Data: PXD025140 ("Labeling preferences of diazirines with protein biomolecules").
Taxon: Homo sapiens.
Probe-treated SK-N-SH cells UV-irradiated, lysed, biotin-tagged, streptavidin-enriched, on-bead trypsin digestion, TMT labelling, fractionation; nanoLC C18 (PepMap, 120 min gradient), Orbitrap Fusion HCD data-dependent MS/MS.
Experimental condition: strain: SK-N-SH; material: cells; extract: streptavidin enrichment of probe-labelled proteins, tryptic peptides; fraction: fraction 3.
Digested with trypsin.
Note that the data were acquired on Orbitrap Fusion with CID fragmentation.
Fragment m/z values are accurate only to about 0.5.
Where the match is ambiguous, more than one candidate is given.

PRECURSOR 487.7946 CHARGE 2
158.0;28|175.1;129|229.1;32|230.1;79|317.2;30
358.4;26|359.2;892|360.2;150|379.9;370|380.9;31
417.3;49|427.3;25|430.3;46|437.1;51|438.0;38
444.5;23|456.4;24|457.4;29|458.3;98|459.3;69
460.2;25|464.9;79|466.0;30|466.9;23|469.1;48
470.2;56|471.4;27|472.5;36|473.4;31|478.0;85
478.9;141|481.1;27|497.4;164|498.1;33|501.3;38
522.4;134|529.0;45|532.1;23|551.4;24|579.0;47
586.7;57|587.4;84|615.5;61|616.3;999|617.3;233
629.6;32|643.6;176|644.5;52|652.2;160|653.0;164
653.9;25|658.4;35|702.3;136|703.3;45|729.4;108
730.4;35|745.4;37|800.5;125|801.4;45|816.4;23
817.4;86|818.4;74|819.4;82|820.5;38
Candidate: [+229.1629]-SLADIAR (possible, 60%); else other (possible, 40%)
Identified fragments:
616.3  b4
359.2  y3
617.3  b4+i
360.2  y3+i
478.9  prec-18(2+)
175.1  y1
800.5  b6
729.4  b5
430.3  b2
801.4  b6+i
501.3  b3
658.4  y6
730.4  b5+i
317.2  b1